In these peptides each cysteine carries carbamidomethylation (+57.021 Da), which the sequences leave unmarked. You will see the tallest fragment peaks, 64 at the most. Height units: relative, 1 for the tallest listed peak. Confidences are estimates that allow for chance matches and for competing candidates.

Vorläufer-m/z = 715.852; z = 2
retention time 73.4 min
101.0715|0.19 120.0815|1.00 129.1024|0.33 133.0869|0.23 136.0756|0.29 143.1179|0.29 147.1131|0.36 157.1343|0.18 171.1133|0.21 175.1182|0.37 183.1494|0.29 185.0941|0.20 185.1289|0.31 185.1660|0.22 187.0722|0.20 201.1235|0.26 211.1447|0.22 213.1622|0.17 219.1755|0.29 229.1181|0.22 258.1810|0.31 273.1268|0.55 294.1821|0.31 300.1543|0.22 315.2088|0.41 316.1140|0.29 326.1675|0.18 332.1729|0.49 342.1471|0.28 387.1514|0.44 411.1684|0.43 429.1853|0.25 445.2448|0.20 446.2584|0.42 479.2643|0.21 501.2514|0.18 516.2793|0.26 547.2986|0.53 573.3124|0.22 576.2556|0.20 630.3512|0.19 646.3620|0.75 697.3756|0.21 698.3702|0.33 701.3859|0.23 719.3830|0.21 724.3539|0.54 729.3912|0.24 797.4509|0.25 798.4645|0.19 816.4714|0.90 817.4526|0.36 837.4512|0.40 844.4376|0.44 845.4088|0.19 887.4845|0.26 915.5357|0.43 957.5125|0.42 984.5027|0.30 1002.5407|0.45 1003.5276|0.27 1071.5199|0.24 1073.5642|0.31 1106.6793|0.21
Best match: [+27.9949]-MLSSFLSEDVFK (prob. 0.85)
Modifications: formylation on the N-terminus
Elemental formula: C65H99N13O21S
Monoisotopic mass: 1429.6799 Da
Explained intensity: 20%
Cleavages seen: 5 of 11
From protein: Aminopeptidase N (ANPEP, P15144)
Protein's organism: Homo sapiens
Measured neutral mass: 1429.689 Da
Labelled peaks:
immonium F: 120.0815
y1-H2O: 129.1024
y1: 147.1131
b2: 273.1268
y2: 294.1821
b3-H2O: 342.1471
b4-H2O: 429.1853
b5-H2O: 576.2556
y6: 724.3539
y8: 984.5027

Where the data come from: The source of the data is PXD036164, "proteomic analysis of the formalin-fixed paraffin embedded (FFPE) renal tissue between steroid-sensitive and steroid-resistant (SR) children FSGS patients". Sample organism: Homo sapiens. Conditions of this sample: material: kidney biopsy, formalin-fixed paraffin-embedded; clinical group: focal segmental glomerulosclerosis (children). The protein sample was treated with trypsin for digestion. Acquired on Q Exactive HF with HCD.